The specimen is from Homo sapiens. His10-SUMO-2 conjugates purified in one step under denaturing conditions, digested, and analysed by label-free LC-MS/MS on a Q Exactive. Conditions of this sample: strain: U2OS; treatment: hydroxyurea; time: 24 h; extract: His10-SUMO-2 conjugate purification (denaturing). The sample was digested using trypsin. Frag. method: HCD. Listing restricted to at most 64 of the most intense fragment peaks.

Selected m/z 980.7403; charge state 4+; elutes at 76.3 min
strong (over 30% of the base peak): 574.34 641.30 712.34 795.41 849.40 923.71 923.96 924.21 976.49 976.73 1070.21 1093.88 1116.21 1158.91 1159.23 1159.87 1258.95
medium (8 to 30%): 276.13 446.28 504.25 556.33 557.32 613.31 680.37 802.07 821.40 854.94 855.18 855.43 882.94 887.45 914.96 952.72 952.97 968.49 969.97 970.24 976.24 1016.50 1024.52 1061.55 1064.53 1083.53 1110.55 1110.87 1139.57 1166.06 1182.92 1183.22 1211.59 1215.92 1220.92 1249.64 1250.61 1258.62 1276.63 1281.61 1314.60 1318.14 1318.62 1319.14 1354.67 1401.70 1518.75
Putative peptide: IDFQHAHGLQELEFIRGHSDTEAARLC(+57.02)VDQWLK
ID confidence: 90%
Mods: carbamidomethylation on C27 | Molecular formula: C173H263N51O52S | Share of listed intensity explained: 64% | Bonds covered: 13 of 32 | Species: Homo sapiens | Precursor neutral mass: 3918.932 Da
Assignments: [(446.28, "y3 +WLK"), (574.34, "y4 +Q"), (1061.55, "y8"), (680.37, "y11^2 +AAR"), (795.41, "y13^2 +TE"), (1024.52, "y26^3"), (1070.21, "y27^3 +H"), (1093.88, "y28^3 +A"), (1139.57, "y29^3 +H"), (923.71, "y31^4 +FQ"), (504.25, "b4"), (641.30, "b5 +H"), (712.34, "b6 +A"), (849.40, "b7 +H"), (1518.75, "b13"), (1166.06, "b20^2"), (1116.21, "b29^3"), (1220.92, "b31^3 +QW"), (1258.62, "b32^3 +L"), (556.33, "y4-H2O"), (557.32, "y4-NH3"), (613.31, "a5"), (976.24, "prec-H2O^4"), (976.49, "prec-NH3^4"), (276.13, "int(FQ)"), (923.96, "y31^4 isotope"), (924.21, "y31^4 2nd isotope"), (976.73, "prec-NH3^4 isotope"), (1258.95, "b32^3 isotope")]